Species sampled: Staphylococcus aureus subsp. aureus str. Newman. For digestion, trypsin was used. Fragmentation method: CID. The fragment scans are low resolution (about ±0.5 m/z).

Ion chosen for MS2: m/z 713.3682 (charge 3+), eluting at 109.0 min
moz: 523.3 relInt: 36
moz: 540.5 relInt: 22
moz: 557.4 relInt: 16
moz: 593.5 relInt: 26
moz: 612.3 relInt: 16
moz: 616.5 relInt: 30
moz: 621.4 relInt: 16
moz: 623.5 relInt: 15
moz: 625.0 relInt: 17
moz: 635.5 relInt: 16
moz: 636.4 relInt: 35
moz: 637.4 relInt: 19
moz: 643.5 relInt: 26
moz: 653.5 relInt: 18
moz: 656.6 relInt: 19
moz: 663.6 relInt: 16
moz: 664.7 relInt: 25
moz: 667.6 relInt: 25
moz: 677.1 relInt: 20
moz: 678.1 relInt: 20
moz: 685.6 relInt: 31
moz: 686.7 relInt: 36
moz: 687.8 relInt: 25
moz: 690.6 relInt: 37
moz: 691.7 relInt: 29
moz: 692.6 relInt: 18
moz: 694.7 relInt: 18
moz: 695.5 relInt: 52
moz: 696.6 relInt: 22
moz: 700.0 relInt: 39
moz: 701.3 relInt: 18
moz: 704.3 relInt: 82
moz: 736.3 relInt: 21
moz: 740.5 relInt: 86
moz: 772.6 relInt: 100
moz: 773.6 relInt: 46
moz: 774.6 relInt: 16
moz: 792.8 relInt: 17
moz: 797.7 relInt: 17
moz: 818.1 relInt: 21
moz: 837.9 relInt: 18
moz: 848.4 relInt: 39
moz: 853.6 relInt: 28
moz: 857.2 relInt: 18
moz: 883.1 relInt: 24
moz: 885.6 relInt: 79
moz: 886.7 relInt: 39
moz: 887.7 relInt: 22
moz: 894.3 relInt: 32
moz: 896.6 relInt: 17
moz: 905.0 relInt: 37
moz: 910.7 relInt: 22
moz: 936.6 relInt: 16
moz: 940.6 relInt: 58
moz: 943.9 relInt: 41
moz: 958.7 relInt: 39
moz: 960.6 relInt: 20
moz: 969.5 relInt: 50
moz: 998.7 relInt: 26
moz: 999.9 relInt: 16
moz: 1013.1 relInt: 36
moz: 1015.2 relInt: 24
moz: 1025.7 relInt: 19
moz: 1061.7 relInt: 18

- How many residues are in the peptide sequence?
  It contains 18 residues.

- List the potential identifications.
  * ISEIEK[+8.0142]M[+15.9949]EEDGLFEVLPK[+8.0142]: 99%

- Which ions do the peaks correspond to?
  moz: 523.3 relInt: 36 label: ?
moz: 540.5 relInt: 22 label: ?
moz: 557.4 relInt: 16 label: b9(2+)
moz: 593.5 relInt: 26 label: y5
moz: 612.3 relInt: 16 label: ?
moz: 616.5 relInt: 30 label: ?
moz: 621.4 relInt: 16 label: ?
moz: 623.5 relInt: 15 label: ?
moz: 625.0 relInt: 17 label: ?
moz: 635.5 relInt: 16 label: ?
moz: 636.4 relInt: 35 label: ?
moz: 637.4 relInt: 19 label: ?
moz: 643.5 relInt: 26 label: b11(2+)
moz: 653.5 relInt: 18 label: ?
moz: 656.6 relInt: 19 label: ?
moz: 663.6 relInt: 16 label: ?
moz: 664.7 relInt: 25 label: ?
moz: 667.6 relInt: 25 label: ?
moz: 677.1 relInt: 20 label: ?
moz: 678.1 relInt: 20 label: ?
moz: 685.6 relInt: 31 label: ?
moz: 686.7 relInt: 36 label: ?
moz: 687.8 relInt: 25 label: ?
moz: 690.6 relInt: 37 label: ?
moz: 691.7 relInt: 29 label: ?
moz: 692.6 relInt: 18 label: ?
moz: 694.7 relInt: 18 label: ?
moz: 695.5 relInt: 52 label: ?
moz: 696.6 relInt: 22 label: ?
moz: 700.0 relInt: 39 label: b12(2+)
moz: 701.3 relInt: 18 label: ?
moz: 704.3 relInt: 82 label: ?
moz: 736.3 relInt: 21 label: ?
moz: 740.5 relInt: 86 label: y6
moz: 772.6 relInt: 100 label: ?
moz: 773.6 relInt: 46 label: ?
moz: 774.6 relInt: 16 label: ?
moz: 792.8 relInt: 17 label: ?
moz: 797.7 relInt: 17 label: ?
moz: 818.1 relInt: 21 label: ?
moz: 837.9 relInt: 18 label: b14(2+)
moz: 848.4 relInt: 39 label: y14(2+)
moz: 853.6 relInt: 28 label: y7
moz: 857.2 relInt: 18 label: ?
moz: 883.1 relInt: 24 label: ?
moz: 885.6 relInt: 79 label: ?
moz: 886.7 relInt: 39 label: ?
moz: 887.7 relInt: 22 label: ?
moz: 894.3 relInt: 32 label: ?
moz: 896.6 relInt: 17 label: ?
moz: 905.0 relInt: 37 label: y15(2+)
moz: 910.7 relInt: 22 label: y8
moz: 936.6 relInt: 16 label: ?
moz: 940.6 relInt: 58 label: ?
moz: 943.9 relInt: 41 label: b16(2+)
moz: 958.7 relInt: 39 label: ?
moz: 960.6 relInt: 20 label: ?
moz: 969.5 relInt: 50 label: y16(2+)
moz: 998.7 relInt: 26 label: ?
moz: 999.9 relInt: 16 label: ?
moz: 1013.1 relInt: 36 label: y17(2+)
moz: 1015.2 relInt: 24 label: ?
moz: 1025.7 relInt: 19 label: y9
moz: 1061.7 relInt: 18 label: ?

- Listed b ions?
  b9, b11, b12, b14 and b16.

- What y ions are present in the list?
  y5, y6, y7, y8, y9, y14, y15, y16 and y17.

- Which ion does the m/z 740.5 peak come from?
  The signal at m/z 740.5 corresponds to y6, namely the last 6 residues (FEVLPK), charge 1+.

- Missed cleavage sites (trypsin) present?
  No missed sites.